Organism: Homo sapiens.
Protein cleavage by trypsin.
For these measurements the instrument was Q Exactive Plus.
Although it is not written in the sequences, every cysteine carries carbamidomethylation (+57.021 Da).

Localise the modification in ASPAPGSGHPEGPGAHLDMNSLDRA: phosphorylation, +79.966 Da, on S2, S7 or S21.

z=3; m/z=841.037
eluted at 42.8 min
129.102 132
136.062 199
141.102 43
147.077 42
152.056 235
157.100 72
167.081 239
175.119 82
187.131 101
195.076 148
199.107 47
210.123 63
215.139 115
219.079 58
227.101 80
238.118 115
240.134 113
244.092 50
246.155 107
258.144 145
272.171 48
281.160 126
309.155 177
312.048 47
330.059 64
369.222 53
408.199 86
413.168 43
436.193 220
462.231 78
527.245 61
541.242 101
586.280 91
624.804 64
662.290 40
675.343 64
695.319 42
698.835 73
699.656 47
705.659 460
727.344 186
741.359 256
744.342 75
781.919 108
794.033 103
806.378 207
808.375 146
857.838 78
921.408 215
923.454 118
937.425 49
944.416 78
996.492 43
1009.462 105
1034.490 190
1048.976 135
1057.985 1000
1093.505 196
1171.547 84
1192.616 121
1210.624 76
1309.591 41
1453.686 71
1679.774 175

It is S2, and not S7, that fits y20²⁺ at 1009.462, y21²⁺ at 1057.985 and y22²⁺ at 1093.505. S2 accounts for y7 at 806.378, y8 at 921.408 and y21²⁺ at 1057.985, which S21 cannot do. The answer is S2, corresponding to AS[+79.9663]PAPGSGHPEGPGAHLDMNSLDRA.

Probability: 0.99
Matched peaks: 199.11 -> internal PE-CO; 227.10 -> internal PE; 238.12 -> b3-H3PO4; 246.16 -> y2; 309.16 -> b4-H3PO4; 436.19 -> internal PGSGH; 586.28 -> y10²⁺; 675.34 -> y6; 695.32 -> b16-H3PO4²⁺; 698.84 -> y13²⁺; 727.34 -> y14²⁺; 744.34 -> b9-H3PO4; 806.38 -> y7; 808.38 -> parent-H3PO4³⁺; 921.41 -> y8; 937.43 -> y18²⁺; 1009.46 -> y20²⁺; 1034.49 -> y9; 1048.98 -> y21-H2O²⁺; 1057.99 -> y21²⁺; 1093.51 -> y22²⁺; 1171.55 -> y10; 1453.69 -> y14; 1679.77 -> y16